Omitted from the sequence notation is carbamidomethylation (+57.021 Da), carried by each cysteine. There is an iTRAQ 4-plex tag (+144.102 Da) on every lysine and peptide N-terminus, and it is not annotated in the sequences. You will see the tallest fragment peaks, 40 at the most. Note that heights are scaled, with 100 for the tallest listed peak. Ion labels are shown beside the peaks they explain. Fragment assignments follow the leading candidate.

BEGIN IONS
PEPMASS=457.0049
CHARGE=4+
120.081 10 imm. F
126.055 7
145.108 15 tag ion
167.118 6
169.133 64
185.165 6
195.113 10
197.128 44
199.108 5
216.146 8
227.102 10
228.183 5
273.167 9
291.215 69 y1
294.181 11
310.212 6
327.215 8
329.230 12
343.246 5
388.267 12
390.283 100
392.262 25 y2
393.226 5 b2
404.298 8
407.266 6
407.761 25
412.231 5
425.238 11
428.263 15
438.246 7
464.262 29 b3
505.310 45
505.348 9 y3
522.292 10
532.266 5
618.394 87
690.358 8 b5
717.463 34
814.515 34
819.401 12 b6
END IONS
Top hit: TFAPEEISAMVLTK (secure, 99%)
Elemental formula: C77[13C]6H137N17[15N]2O24S
Monoisotopic mass: 1823.9947 Da
Mass error: -2.3 ppm
Matched intensity: 23%
Bonds covered: 7 of 13
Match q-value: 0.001
Protein's organism: Mus musculus
Observed mass: 1823.990 Da
Order not shown by the fragments: T1-F2, P4-E5, I7-V11

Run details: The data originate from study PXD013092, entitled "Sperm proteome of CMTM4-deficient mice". Species of origin: Mus musculus. Experimental condition: material: sperm; itraq mix: Cmtm4 knockout and wild type. Peptides were produced with trypsin as the protease. Data were collected on Q Exactive.